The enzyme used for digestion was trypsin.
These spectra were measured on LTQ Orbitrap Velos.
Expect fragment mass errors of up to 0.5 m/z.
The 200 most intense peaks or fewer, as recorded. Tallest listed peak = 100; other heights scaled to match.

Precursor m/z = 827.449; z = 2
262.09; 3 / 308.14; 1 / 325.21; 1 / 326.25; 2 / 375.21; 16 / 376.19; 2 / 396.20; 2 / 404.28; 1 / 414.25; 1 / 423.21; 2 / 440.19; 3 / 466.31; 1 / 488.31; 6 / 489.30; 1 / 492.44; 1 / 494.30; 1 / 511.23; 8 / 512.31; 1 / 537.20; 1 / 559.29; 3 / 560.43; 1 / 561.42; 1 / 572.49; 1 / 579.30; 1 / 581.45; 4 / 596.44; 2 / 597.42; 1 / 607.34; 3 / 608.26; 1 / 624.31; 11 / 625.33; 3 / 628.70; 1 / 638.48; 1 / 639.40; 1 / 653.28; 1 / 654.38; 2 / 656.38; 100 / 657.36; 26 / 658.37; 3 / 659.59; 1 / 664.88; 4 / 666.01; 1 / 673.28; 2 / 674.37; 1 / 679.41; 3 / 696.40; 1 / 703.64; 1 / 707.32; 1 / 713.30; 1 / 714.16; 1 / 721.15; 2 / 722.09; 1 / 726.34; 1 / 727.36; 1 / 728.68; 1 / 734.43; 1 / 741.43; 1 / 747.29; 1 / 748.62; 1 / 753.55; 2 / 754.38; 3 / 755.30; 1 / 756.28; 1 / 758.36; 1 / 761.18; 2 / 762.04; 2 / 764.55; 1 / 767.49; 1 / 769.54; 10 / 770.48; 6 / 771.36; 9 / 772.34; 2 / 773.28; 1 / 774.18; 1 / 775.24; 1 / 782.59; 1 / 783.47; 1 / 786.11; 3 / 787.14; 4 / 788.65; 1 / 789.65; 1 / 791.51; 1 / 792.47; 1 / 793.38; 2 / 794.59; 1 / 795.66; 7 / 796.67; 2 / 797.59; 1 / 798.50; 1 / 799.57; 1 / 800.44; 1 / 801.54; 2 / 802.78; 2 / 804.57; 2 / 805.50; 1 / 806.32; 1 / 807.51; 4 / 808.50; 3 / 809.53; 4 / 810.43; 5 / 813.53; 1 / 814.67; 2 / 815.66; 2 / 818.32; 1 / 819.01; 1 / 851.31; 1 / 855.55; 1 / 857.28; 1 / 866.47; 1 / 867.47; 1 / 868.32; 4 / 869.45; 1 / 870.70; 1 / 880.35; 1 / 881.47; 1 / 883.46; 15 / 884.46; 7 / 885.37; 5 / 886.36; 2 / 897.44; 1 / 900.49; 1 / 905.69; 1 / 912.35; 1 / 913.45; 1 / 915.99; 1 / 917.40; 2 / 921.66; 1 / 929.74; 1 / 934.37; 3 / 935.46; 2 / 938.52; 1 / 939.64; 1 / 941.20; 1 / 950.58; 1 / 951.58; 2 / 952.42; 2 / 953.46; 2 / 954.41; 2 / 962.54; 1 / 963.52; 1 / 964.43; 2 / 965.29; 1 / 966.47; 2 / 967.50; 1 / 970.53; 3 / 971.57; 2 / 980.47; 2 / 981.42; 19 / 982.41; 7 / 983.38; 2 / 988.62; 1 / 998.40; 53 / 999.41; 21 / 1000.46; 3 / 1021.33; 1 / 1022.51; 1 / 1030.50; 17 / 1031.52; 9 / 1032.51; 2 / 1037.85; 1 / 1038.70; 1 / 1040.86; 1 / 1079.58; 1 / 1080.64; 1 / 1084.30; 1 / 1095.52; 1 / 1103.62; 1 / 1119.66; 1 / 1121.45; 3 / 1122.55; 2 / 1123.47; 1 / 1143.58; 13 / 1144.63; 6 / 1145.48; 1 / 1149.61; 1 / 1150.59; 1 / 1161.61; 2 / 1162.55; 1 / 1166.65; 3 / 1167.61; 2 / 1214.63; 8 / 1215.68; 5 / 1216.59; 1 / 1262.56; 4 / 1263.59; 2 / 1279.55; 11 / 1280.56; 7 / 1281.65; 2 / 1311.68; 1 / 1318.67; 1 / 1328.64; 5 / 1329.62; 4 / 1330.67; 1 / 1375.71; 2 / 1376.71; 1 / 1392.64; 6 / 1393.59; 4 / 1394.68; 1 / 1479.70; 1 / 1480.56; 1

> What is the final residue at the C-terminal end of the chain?
Residue: arginine (R).

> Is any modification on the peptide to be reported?
Yes. What should be reported: oxidation on M7.

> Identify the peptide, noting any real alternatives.
DPLNALM[Oxidation]NIPAILSR
Est. probability: 99%

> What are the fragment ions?
656.38 y6
998.40 b9
657.36 y6 iso1
999.41 b9 iso1
981.42 b9-NH3
1030.50 y9
375.21 y3
883.46 y8
1143.58 y10
1279.55 b12
624.31 b6
769.54 y7
771.36 b7
1031.52 y9 iso1
511.23 b5
1214.63 y11
982.41 b9-NH3 iso1
1280.56 b12 iso1
884.46 y8 iso1
1392.64 b13
1144.63 y10 iso1
770.48 y7 iso1
488.31 y4
885.37 b8
1215.68 y11 iso1
1328.64 y12
1393.59 b13 iso1
664.88 y12++
1329.62 y12 iso1
1262.56 b12-NH3
868.32 b8-NH3
607.34 b6-NH3
440.19 b4
754.38 b7-NH3
1166.65 b11
262.09 y2
625.33 b6 iso1
970.53 a9
559.29 y5
772.34 b7 iso1
376.19 y3 iso1
980.47 b9-H2O
1263.59 b12-NH3 iso1
886.36 b8 iso1
1167.61 b11 iso1
755.30 b7-NH3 iso1
560.43 y5 iso1
869.45 b8-NH3 iso1
512.31 b5 iso1
489.30 y4 iso1
608.26 b6-NH3 iso1

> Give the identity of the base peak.
m/z 656.38 is labelled y6, which refers to the last 6 residues (PAILSR), charge 1+.

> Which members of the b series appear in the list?
b4, b5, b6, b7, b8, b9, b11, b12 and b13.

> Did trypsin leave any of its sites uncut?
Zero.